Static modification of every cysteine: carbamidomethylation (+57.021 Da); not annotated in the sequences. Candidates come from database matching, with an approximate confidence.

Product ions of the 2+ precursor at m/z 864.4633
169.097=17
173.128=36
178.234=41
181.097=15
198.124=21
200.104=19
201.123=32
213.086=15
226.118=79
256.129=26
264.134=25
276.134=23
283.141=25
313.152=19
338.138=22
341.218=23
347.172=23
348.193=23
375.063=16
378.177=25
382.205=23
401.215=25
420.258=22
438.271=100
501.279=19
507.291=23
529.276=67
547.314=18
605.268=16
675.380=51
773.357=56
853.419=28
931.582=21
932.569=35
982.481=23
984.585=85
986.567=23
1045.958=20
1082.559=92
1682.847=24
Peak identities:
y4 438.271
y10 1082.559
y10-H3PO4 984.585
b6-H2O 529.276
y7 773.357
y7-H3PO4 675.380
a2 173.128
b2 201.123
b4-H2O 401.215
y5-H3PO4 507.291
y3 341.218
b3 348.193
internal FAGA 347.172
internal FAG 276.134
y4-H2O 420.258
internal AGA 200.104
internal PA 169.097
y5 605.268
Suggested sequence: TVFAGAVPVLPAS(ph)PPPK (prob. 90%)
Elemental formula: C79H127N18O23P; Precursor mass error: +3.5 ppm; Share of listed intensity explained: 57%; Backbone bonds with an ion: 7 of 16; Species: Mus musculus; Precursor neutral mass: 1726.912 Da

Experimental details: The sample originates from Mus musculus. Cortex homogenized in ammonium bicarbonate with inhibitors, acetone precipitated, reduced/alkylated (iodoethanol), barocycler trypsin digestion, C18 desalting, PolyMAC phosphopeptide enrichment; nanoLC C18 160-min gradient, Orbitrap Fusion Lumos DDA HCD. Proteins were cut into peptides with trypsin. The instrument was Orbitrap Fusion Lumos, and the fragmentation method was HCD.